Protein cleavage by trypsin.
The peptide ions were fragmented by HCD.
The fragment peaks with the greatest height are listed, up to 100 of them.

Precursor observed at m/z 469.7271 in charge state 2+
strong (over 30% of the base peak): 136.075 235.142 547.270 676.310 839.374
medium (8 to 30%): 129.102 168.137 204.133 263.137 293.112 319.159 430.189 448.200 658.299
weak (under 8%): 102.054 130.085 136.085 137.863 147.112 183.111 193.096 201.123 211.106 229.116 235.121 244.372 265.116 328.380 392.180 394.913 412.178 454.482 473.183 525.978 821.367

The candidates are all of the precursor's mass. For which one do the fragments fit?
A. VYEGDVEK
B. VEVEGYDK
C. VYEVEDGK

C, that is, VYEVEDGK. In terms of matched b and y ions, the counts are 6 for A, 3 for B and 9 for C.

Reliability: confident, 99%
Peaks accounted for: imm E = 102.054; y1-H2O = 129.102; y1-NH3 = 130.085; imm Y = 136.075; y1 = 147.112; internal-EV-CO = 201.123; y2 = 204.133; internal-EV-H2O = 211.106; internal-EV = 229.116; a2 = 235.142; b2 = 263.137; internal-YE-CO = 265.116; internal-YE = 293.112; y3 = 319.159; b3 = 392.180; y4-H2O = 430.189; y4 = 448.200; internal-EVED = 473.183; y5 = 547.270; y6-H2O = 658.299; y6 = 676.310; y7-H2O = 821.367; y7 = 839.374